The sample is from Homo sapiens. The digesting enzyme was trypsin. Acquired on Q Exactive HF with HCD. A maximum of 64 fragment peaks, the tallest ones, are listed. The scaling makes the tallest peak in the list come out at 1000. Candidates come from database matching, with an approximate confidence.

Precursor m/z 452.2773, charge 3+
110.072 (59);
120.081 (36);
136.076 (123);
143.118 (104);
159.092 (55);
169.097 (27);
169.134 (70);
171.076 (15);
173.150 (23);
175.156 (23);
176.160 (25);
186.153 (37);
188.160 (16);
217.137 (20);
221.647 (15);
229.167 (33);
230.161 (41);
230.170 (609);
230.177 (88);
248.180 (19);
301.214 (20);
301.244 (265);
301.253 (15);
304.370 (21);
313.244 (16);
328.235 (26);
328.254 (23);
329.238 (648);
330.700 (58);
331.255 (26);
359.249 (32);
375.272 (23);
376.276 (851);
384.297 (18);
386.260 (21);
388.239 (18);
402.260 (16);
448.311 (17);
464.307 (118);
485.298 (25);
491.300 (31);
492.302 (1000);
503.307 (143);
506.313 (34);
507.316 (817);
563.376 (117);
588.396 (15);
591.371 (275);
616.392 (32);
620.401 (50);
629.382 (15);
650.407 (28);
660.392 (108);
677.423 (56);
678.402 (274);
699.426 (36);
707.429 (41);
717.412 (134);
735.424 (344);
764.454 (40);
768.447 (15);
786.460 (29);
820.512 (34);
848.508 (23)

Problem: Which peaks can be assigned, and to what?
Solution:
* 492.30 = b2
* 376.28 = y1
* 507.32 = y2
* 329.24 = b1
* 230.17 = intact tag
* 735.42 = b5
* 591.37 = b3
* 678.40 = b4
* 301.24 = a1
* 717.41 = b5-H2O
* 136.08 = Imm-Y
* 464.31 = a2
* 563.38 = a3
* 660.39 = b4-H2O
* 330.70 = y4-NH3^2
* 677.42 = y4
* 620.40 = y3
* 707.43 = a5
* 764.45 = y5
* 820.51 = a6
* 359.25 = y1-NH3
* 650.41 = a4
* 848.51 = b6

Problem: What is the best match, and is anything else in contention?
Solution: [TMT6plex]-VYVSGLMK[TMT6plex] (confidence 99%)